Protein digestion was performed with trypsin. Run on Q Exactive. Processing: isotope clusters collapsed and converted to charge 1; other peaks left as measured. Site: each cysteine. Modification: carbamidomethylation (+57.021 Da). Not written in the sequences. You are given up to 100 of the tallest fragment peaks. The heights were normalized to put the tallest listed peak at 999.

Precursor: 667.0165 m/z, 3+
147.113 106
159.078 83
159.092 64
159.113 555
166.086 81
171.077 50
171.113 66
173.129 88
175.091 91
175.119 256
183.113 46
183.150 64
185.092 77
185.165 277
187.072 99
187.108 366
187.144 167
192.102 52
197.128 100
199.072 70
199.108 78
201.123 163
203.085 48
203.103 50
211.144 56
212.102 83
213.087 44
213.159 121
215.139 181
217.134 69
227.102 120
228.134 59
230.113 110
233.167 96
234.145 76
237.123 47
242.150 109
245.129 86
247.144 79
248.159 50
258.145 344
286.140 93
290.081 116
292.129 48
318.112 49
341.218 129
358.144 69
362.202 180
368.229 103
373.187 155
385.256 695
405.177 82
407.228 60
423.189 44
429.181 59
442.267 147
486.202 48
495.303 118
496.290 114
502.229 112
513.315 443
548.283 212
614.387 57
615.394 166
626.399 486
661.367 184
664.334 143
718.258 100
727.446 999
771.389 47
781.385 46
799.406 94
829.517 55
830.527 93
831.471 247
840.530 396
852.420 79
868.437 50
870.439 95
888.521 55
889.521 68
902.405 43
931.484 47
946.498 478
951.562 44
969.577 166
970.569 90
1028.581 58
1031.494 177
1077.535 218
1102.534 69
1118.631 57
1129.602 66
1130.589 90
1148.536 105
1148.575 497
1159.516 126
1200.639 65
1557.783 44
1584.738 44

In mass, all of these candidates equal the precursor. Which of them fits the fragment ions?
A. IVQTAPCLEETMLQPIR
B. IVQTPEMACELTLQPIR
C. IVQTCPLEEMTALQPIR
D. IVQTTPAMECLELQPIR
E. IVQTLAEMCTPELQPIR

The answer is B.

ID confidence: 99%
Fragment matches: y1 at 175.119 | y3 at 385.256 | y4 at 513.315 | y5 at 626.399 | y6 at 727.446 | y7 at 840.530 | y8 at 969.577 | y9 at 1129.602 | y10 at 1200.639 | y13 at 1557.783 | b2 at 213.159 | b3 at 341.218 | b4 at 442.267 | b7 at 799.406 | b8 at 870.439 | b10 at 1159.516 | y3-NH3 at 368.229 | y4-H2O at 495.303 | y4-NH3 at 496.290 | y8-H2O at 951.562 | b7-H2O at 781.385 | a2 at 185.165 | PEM internal at 358.144 | PEMA internal at 429.181 | PEMACE internal at 718.258